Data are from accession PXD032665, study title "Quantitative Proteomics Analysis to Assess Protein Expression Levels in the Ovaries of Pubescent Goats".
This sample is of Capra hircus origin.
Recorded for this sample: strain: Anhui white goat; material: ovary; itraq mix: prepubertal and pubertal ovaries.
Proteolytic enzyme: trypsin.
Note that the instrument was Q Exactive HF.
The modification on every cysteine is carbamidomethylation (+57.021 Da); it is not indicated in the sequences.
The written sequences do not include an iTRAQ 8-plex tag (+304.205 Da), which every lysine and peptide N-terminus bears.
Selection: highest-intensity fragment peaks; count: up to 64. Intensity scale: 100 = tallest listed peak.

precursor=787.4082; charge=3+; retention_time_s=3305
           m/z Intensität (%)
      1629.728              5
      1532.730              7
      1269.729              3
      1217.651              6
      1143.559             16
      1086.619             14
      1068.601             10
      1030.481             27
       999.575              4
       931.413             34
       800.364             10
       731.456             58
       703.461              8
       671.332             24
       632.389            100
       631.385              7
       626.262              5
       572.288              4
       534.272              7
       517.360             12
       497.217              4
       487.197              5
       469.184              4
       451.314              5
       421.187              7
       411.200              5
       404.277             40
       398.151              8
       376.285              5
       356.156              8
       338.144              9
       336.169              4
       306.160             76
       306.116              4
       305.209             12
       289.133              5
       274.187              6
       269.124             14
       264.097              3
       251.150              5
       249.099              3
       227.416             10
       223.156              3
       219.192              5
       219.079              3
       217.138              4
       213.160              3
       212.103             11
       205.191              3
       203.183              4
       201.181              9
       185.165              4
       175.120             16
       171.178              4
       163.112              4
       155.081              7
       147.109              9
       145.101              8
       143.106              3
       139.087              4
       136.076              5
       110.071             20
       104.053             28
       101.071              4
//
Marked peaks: 175.120 = y_1 +R, 306.160 = y_2 +M, 421.187 = y_3 +D, 534.272 = y_4 +L, 671.332 = y_5 +H, 336.169 = y_5^2+, 800.364 = y_6 +E, 931.413 = y_7 +M, 1030.481 = y_8 +V, 1143.559 = y_9 +L, 572.288 = y_9^2+, 1532.730 = y_14, 1629.728 = y_15 +P, 404.277 = b_1 +V, 517.360 = b_2 +L, 632.389 = b_3 +D, 731.456 = b_4 +V, 999.575 = b_8, 1086.619 = b_9 +S, 1217.651 = b_10 +M, 289.133 = y_2-NH3, 1068.601 = b_9-H2O, 376.285 = a_1, 703.461 = a_4, 155.081 = int. PG, 185.165 = int. LV-CO, 212.103 = int. PGG, 213.160 = int. LV, 219.079 = int. SM, 223.156 = int. HL-CO, 251.150 = int. HL, 269.124 = int. PGGG, 356.156 = int. PGGGS, 398.151 = int. MEH, 487.197 = int. PGGGSM, 497.217 = int. VMEH, 104.053 = Imm-M, 110.071 = Imm-H
Proposed sequence: VLDVPGGGSMLVMEHLDMR, probability 0.99
Mods: only the fixed ones
Chemical formula: C94[13C]7H170N27[15N]O30S3
Explained intensity: 81%
Neutral mass: 2359.203 Da